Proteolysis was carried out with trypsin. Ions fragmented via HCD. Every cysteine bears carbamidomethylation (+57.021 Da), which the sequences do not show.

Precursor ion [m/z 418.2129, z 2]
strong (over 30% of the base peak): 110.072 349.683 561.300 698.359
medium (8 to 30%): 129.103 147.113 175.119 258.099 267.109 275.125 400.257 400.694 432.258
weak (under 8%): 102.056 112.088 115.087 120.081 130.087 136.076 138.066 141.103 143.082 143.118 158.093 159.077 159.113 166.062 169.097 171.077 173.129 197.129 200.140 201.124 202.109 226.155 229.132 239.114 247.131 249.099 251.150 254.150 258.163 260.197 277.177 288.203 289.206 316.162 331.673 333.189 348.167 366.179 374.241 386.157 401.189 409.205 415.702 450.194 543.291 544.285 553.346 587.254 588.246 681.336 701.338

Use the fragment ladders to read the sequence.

Taking the precursor at m/z 418.2129 with its charge of 2+, we get a neutral mass of 834.411 Da.

With water plus a proton (19.018) as the starting point, the y ladder from the C-terminus reads:
y1 175.119: +156.101 = R
y3 333.189: +158.070 = a gap, perhaps A + S, or G + T
y4 432.258: +99.069 = V
y5 561.300: +129.042 = E
y6 698.359: +137.059 = H
Delta mass, final y ion to intact peptide (MH+): 137.06 = H

Together the steps give HHEV[158.070 Da]R, with each open stretch written as its mass.

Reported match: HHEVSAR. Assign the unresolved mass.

158.070 Da is SA, whose residues add up to 158.069.
Total: 834.410 Da calculated, 834.411 Da from the precursor.

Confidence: almost certain, 99%
Annotation: {"102.056": "imm(E)", "110.072": "imm(H)", "112.088": "imm(R-17)", "158.093": "y1-17", "159.077": "internal SA", "175.119": "y1", "229.132": "y2-17", "239.114": "internal HE-28", "247.131": "a2", "249.099": "internal HE-18", "267.109": "internal HE", "275.125": "b2", "316.162": "y3-17", "333.189": "y3", "348.167": "internal HEV-18", "349.683": "y6^2+", "366.179": "internal HEV", "386.157": "b3-18", "409.205": "parent-18^2+", "432.258": "y4", "543.291": "y5-18", "561.300": "y5", "681.336": "y6-17", "698.359": "y6"}